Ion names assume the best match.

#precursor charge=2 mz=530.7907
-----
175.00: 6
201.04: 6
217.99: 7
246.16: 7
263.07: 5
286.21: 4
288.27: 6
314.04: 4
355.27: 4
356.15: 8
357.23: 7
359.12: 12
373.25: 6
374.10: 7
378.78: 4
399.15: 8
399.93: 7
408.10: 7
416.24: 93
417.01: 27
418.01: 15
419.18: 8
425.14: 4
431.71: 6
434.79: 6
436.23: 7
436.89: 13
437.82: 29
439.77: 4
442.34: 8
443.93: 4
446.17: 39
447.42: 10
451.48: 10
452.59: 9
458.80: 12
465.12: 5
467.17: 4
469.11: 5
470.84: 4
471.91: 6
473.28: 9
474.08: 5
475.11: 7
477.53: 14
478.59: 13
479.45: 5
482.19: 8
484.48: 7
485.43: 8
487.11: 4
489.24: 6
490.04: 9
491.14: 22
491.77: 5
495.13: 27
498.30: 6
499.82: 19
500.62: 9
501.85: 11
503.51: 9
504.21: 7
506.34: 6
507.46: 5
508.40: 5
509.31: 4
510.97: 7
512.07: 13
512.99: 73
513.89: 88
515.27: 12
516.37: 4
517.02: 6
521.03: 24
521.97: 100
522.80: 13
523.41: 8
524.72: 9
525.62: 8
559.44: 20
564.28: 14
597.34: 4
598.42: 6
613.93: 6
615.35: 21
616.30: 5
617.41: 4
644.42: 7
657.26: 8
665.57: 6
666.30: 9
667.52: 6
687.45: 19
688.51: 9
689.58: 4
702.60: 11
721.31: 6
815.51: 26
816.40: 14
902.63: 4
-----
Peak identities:
* 246.16 = b2+
* 288.27 = y2+
* 356.15 = b3-H2O+
* 446.17 = y4+
* 521.97 = prec-H2O++
* 559.44 = y5+
* 597.34 = b5-H2O+
* 615.35 = b5+
* 616.30 = b5+ isotope
* 687.45 = y6+
* 688.51 = y6+ isotope
* 815.51 = y7+
* 816.40 = y7+ isotope
* 902.63 = y8+
Sequence: [Carbamidomethyl]-TSQQISALR
Estimated confidence: likely
Neutral mass: 1059.567 Da

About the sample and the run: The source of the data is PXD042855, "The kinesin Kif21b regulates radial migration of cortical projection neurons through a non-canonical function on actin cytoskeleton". In terms of species, the sample is from Mus musculus. Sample details: material: brain cortex; time: embryonic day 18. Protease used: trypsin. MS instrument: Orbitrap Exploris 480 | fragmentation: CID. Expect fragment mass errors of up to 0.5 m/z.